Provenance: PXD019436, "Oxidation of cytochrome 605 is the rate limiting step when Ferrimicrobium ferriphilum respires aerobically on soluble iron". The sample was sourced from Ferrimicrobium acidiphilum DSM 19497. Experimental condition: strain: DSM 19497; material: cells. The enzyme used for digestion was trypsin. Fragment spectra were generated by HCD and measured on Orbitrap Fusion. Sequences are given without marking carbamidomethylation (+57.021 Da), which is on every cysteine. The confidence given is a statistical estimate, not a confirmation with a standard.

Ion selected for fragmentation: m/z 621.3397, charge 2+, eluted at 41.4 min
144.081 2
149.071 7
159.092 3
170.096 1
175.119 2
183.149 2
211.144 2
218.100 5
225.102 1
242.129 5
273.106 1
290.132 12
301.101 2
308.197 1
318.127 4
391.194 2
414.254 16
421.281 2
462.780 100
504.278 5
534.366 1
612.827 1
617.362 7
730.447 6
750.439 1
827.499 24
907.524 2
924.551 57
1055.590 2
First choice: WMPPLIISER (99%)
Molecular formula: C58H92N14O14S | Intensity explained: 91% | Cleavages seen: 8 of 9 | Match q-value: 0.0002 | Source protein: (S)-3-amino-2-methylpropionate transaminase (davT1, A0A0D8FYL7) | Species: Ferrimicrobium acidiphilum | Measured neutral mass: 1240.665 Da
Fragment assignments: 462.78 y8^2+, 924.55 y8, 827.50 y7, 414.25 y7^2+, 290.13 a2, 617.36 y5, 730.45 y6, 504.28 y4, 318.13 b2, 159.09 imm(W), 211.14 int. PL, 1055.59 y9, 175.12 y1, 907.52 y8-17, 391.19 y3, 421.28 int. PPLI, 183.15 int. PL-28, 308.20 int. PPL, 612.83 precursor-17^2+, 534.37 int. PPLII